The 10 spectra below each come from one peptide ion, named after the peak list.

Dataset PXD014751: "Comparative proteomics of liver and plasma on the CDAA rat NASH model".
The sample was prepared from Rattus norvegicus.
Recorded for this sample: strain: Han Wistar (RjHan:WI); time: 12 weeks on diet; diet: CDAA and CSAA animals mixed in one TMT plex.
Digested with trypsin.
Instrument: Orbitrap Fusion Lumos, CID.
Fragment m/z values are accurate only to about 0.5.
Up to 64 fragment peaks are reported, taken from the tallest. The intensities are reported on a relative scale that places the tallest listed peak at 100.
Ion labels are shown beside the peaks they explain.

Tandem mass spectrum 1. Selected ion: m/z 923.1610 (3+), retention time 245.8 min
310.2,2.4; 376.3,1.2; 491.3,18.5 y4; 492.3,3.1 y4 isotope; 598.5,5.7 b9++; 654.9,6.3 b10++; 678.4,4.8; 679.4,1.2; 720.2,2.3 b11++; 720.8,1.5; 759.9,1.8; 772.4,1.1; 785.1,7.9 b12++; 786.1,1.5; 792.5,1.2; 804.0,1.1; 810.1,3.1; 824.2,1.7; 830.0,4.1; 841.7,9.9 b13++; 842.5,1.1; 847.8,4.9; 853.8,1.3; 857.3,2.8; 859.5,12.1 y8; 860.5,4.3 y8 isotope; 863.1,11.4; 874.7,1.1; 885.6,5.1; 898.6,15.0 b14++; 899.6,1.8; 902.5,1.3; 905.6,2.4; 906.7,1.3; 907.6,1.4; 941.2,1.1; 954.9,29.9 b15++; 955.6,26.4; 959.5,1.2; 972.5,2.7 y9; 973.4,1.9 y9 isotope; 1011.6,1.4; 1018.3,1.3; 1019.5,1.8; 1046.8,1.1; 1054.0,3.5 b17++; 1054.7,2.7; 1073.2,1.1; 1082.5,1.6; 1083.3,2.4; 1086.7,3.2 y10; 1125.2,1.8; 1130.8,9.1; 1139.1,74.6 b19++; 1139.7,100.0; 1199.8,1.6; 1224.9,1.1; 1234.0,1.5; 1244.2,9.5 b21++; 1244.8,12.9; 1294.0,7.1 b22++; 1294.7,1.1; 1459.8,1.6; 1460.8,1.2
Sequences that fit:
* (tmt)-HLEGLSEEAIMELNLPTGIPIVY - near certain
Protein match: Phosphoglycerate mutase 1 (Pgam1, P25113)
Observed mass: 2766.461 Da

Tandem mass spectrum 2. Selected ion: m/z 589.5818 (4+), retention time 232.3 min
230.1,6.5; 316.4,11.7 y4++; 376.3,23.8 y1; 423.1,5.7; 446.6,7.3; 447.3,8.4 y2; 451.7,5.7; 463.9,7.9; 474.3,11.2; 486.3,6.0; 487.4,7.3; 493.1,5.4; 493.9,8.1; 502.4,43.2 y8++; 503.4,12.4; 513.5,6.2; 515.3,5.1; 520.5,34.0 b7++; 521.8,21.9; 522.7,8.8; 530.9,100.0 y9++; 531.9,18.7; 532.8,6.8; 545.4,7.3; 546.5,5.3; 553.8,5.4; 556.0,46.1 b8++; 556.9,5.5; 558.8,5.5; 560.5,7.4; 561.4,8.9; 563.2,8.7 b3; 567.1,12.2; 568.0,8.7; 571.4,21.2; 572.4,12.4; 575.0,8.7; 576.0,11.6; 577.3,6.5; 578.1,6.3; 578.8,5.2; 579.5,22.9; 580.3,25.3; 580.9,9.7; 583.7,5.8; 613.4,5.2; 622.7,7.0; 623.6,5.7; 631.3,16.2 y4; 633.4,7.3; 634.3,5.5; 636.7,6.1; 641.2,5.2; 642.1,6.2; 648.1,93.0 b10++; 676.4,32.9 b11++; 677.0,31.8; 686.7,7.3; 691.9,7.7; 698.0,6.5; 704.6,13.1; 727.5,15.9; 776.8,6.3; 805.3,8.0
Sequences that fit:
* (tmt)-YVASYLLAALGGNSNPSAK(tmt) selected as M+1 - very likely
Observed mass: 2354.298 Da (M+1 peak)

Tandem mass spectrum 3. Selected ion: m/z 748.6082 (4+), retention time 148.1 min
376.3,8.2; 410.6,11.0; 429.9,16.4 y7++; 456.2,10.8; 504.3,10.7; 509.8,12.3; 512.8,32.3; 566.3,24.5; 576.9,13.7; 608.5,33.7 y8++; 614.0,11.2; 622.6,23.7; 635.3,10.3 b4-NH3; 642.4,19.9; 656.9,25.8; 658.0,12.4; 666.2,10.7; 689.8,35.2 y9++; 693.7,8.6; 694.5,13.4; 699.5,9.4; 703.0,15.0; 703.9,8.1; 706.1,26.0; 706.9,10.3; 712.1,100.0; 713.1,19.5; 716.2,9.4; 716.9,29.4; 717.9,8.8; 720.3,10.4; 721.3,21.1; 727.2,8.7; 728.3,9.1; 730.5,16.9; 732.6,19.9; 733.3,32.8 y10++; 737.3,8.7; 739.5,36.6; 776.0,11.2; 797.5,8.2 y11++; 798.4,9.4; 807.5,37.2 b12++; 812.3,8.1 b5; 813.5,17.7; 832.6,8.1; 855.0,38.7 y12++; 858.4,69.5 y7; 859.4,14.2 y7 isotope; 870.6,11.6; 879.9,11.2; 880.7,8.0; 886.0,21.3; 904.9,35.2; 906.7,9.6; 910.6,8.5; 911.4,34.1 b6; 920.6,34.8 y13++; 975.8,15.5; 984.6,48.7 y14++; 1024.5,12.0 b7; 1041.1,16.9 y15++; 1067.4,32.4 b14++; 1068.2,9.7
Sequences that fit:
* (tmt)-N(deam)GSYC(cam)VLQMDQSYK(tmt)PDENEVR - very likely
Protein match: Bifunctional purine biosynthesis protein ATIC (Atic, O35567)
Observed mass: 2990.404 Da

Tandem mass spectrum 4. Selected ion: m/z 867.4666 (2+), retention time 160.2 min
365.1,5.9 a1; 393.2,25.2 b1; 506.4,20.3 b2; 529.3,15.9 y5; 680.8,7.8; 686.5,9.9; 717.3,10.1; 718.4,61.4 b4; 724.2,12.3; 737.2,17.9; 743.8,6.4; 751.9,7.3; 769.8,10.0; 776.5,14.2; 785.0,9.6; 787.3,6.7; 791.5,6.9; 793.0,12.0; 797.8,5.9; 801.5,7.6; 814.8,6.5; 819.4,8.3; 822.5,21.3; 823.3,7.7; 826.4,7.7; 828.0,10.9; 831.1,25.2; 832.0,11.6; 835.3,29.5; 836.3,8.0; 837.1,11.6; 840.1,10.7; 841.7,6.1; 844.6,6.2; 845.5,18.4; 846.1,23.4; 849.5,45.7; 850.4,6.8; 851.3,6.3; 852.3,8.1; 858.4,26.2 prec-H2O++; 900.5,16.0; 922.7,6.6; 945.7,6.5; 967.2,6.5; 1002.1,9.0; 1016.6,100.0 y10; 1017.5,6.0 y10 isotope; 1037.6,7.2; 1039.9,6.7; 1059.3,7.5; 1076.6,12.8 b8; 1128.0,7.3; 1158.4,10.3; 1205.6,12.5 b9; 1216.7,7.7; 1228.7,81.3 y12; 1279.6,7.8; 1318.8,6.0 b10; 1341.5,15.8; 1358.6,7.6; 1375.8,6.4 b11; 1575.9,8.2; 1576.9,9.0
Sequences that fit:
* (tmt)-YLPDGSTIEIGPSR - near certain
Protein match: Alpha-centractin (Actr1a, P85515)
Observed mass: 1732.919 Da

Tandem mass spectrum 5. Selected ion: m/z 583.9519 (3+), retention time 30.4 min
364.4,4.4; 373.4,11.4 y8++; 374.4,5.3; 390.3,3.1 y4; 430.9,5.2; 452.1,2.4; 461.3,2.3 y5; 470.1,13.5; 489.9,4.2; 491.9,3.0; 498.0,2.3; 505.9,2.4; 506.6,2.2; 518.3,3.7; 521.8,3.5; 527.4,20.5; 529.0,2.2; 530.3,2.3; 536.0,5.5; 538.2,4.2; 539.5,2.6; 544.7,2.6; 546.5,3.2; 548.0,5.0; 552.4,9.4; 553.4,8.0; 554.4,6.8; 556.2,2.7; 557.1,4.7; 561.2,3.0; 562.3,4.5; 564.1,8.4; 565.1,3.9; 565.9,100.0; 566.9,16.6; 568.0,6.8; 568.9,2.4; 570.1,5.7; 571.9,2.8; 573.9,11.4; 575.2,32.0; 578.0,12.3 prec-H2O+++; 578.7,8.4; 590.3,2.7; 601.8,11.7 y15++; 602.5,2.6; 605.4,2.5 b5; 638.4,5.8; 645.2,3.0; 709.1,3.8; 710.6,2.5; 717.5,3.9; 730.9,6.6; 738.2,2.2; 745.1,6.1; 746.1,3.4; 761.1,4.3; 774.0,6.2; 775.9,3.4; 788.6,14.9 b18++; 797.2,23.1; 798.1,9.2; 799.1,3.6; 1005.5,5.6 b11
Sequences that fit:
* (tmt)-SSSGGGGGGGDRGAAGASR - near certain
Observed mass: 1748.834 Da

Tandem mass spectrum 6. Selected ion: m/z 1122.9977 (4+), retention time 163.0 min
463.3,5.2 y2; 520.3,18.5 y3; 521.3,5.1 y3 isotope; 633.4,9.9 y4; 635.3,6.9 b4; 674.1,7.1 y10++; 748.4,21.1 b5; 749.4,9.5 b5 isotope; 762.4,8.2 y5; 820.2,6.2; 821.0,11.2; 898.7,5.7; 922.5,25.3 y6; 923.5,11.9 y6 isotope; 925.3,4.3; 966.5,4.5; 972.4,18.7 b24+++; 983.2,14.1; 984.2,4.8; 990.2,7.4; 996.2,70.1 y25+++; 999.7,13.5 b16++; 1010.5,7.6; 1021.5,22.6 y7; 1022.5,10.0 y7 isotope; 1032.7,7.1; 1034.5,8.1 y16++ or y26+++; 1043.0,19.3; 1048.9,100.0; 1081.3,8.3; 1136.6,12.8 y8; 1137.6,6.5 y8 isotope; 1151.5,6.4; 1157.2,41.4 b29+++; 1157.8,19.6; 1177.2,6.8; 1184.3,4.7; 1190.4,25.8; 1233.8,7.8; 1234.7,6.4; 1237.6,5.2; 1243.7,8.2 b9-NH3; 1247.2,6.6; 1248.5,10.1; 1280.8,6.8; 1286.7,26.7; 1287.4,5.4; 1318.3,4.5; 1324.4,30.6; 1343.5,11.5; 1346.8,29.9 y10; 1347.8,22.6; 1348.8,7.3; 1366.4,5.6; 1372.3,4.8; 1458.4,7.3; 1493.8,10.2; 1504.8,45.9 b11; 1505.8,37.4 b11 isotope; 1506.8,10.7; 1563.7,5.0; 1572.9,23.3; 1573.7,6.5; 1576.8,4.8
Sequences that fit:
* (tmt)-NYGAIPQTWEDPGHSDEHTGC(cam)C(cam)GDNDPIDVC(cam)EIGSK(tmt) - very likely
Protein match: inorganic diphosphatase (Ppa1, Q499R7)
Observed mass: 4487.962 Da

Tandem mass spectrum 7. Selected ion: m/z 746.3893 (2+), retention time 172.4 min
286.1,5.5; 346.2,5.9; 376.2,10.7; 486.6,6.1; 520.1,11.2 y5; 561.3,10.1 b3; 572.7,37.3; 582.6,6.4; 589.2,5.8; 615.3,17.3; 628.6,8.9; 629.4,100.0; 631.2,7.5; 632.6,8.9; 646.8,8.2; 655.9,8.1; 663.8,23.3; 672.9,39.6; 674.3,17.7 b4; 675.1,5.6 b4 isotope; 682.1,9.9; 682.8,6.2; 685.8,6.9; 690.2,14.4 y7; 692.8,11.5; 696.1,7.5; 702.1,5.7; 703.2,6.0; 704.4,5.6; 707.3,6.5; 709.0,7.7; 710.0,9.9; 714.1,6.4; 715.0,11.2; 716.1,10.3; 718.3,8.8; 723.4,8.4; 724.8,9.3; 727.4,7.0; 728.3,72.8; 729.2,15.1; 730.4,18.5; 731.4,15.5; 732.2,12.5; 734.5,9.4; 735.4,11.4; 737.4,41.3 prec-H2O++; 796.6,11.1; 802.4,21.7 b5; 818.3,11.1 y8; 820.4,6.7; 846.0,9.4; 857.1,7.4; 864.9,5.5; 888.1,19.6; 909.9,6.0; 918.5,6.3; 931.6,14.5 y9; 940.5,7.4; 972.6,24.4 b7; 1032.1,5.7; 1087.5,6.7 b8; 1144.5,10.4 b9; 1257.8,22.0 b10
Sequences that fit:
* (tmt)-ETTIQGLDGLSE - near certain
Protein match: Fructose-bisphosphate aldolase B (Aldob, P00884)
Observed mass: 1490.764 Da

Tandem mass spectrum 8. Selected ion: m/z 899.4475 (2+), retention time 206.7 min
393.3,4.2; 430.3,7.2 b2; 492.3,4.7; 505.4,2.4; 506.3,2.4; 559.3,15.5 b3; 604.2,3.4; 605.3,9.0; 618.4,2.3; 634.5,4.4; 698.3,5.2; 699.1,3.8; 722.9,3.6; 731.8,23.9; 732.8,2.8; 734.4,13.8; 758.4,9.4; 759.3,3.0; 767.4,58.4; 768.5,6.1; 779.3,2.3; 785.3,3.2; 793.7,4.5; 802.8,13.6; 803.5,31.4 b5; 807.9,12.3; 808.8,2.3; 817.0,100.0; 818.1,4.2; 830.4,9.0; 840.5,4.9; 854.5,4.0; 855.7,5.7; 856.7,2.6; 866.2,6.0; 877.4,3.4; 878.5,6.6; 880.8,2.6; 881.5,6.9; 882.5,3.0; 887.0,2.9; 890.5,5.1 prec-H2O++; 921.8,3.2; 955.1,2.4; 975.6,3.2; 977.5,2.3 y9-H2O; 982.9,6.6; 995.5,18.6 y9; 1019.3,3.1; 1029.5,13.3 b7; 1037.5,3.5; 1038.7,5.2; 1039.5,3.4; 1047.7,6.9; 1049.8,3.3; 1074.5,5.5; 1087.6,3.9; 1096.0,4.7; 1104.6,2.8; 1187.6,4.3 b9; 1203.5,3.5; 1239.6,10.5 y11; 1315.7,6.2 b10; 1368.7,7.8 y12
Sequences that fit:
* (tmt)-TVEPFPEGTQM(ox)AVF - very likely
Protein match: Mitochondrial peptide methionine sulfoxide reductase (Msra, Q923M1)
Observed mass: 1796.880 Da

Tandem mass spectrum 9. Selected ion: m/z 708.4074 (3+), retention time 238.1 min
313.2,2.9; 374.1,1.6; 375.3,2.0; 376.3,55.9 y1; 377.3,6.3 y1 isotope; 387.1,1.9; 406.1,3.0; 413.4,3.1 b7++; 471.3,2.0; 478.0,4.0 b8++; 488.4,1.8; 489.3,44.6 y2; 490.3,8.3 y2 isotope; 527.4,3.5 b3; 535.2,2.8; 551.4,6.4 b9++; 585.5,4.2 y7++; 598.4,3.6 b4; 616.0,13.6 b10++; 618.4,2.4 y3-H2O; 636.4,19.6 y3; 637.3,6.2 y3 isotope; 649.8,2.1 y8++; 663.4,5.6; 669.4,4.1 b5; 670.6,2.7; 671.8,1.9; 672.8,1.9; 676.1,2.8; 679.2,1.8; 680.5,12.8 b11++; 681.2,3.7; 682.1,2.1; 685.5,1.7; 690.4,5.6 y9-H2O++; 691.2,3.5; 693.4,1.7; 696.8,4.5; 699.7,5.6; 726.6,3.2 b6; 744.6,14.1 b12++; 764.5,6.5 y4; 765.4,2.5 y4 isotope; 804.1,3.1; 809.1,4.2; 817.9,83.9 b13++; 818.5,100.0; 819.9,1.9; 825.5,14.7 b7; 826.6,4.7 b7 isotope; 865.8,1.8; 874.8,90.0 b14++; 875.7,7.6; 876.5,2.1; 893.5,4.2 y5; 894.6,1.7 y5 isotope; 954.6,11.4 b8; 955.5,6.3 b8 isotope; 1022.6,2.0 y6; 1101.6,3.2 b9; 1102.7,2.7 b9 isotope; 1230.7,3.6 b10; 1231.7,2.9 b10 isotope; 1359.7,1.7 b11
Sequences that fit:
* (tmt)-LLAAAGVEFEEQFLK(tmt) - near certain
Protein match: Glutathione S-transferase alpha-3 (Gsta3, P04904)
Observed mass: 2122.200 Da

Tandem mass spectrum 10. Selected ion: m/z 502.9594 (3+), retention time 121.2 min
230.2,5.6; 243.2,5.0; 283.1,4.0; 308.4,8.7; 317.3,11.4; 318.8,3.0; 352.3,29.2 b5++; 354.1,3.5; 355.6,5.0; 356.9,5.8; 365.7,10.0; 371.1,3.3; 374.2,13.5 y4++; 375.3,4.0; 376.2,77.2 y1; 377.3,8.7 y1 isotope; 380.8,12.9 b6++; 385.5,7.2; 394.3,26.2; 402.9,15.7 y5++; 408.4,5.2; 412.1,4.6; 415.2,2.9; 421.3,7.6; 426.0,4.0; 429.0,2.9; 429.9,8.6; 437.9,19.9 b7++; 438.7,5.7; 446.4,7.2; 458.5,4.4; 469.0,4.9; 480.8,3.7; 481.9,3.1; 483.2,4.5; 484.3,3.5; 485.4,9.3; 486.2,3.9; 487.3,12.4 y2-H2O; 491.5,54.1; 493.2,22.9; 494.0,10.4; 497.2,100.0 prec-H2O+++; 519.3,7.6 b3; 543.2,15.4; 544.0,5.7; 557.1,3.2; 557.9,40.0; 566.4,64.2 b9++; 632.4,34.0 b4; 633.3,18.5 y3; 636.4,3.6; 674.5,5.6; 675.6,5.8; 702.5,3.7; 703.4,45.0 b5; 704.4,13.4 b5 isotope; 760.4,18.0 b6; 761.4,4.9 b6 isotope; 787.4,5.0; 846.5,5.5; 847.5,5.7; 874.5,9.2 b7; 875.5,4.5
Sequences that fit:
* (tmt)-AFALAGNQEK(tmt) - near certain
Observed mass: 1505.856 Da